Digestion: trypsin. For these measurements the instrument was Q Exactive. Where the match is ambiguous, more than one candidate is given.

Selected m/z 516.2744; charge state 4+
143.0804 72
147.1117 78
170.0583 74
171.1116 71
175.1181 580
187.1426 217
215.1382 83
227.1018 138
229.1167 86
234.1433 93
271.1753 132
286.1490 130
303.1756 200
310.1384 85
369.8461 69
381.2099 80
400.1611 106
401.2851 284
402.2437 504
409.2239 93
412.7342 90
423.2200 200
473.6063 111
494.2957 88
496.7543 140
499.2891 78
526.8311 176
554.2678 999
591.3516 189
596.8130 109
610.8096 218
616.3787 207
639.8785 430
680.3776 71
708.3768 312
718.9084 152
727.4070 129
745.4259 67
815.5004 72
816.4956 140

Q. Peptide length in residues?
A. Residues: 17.

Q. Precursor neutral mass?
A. The value is 2061.068 Da, the product of (m/z − 1.00728) and 4.

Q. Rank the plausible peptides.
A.
* RLAETHHFDLPETLVQR | confident, 99%

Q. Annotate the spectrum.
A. 175.12 = y1; 303.18 = y2; 402.24 = y3; 616.38 = y5; 708.38 = b6; 423.22 = b7^2; 496.75 = b8^2; 554.27 = b9^2; 369.85 = b9^3; 610.81 = b10^2; 286.15 = y2-NH3; 727.41 = y6-H2O; 412.73 = y7-H2O^2; 680.38 = a6; 187.14 = internal TL-CO; 215.14 = internal TL; 227.10 = internal PE; 229.12 = internal DL; 400.16 = internal HFD

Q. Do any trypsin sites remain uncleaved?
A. The chain stayed uncut after R1, which makes 1.

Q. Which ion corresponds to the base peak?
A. For m/z 554.2678, the assignment is b9^2: the first 9 residues (RLAETHHFD), charge 2+.

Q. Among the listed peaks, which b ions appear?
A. b6, b7, b8, b9 and b10.

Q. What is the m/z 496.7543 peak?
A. mz=496.7543; ion=b8^2; description=the first 8 residues (RLAETHHF), charge 2+